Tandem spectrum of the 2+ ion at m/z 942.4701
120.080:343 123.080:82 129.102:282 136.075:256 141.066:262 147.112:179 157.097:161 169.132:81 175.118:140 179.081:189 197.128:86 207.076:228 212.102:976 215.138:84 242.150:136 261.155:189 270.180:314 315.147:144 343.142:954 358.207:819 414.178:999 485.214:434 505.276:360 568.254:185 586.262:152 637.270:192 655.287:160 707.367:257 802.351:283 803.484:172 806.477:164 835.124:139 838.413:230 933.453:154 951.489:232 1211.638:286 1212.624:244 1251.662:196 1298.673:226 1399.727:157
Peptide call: (carb)-PAMAATSFILMTTFPNK
Match confidence: 99%
Chemical formula: C85H134N20O24S2
Mass error: -3.4 ppm
Intensity explained: 74%
Organism: Homo sapiens
Neutral mass: 1882.926 Da
Residues whose order the peaks leave open: F8-I9
Annotated peaks:
imm(F)	120.080
y1-H2O	129.102
b1	141.066
y1	147.112
b2	212.102
y2	261.155
a3	315.147
b3	343.142
y3	358.207
b4	414.178
b5	485.214
y4	505.276
b6-H2O	568.254
b6	586.262
b7-H2O	655.287
y6	707.367
b8-H2O	802.351
y7	838.413
b9	933.453
y8	951.489
y10	1211.638
y11	1298.673
y12	1399.727

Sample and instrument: Source organism: Homo sapiens. Experimental condition: run type: fraction series; strain: HEK293; material: cells; dose: 1 mg peptide; fraction: 04. Enzymatic digestion was performed using trypsin. Peptides were fragmented with HCD.